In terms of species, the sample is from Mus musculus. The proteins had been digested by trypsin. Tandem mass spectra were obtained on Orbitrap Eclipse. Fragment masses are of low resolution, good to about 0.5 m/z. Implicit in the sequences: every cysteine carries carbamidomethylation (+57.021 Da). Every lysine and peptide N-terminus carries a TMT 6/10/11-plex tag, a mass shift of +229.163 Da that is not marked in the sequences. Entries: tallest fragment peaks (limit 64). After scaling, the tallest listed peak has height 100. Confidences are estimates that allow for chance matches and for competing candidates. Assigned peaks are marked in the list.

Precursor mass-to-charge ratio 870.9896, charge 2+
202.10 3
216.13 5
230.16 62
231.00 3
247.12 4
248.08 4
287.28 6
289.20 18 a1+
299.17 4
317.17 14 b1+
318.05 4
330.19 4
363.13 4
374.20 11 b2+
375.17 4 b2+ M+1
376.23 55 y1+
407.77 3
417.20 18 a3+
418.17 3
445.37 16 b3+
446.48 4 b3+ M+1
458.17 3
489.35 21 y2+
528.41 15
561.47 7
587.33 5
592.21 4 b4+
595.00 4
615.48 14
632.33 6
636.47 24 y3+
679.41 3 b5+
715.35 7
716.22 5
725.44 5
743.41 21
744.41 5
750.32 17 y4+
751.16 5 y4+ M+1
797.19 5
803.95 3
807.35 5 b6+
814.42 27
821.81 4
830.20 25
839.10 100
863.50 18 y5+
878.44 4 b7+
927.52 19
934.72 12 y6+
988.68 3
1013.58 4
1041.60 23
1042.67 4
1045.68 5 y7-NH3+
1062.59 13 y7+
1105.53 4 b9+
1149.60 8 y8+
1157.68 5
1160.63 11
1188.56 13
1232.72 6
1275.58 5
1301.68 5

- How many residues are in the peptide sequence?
  Number of residues: 12.

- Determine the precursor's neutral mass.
  It comes to 1739.965 Da, via (m/z − 1.00728) × 2.

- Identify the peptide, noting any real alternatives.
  {"SGAM[Oxidation]SQALNFIK": 0.99}

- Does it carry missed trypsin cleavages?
  It has none.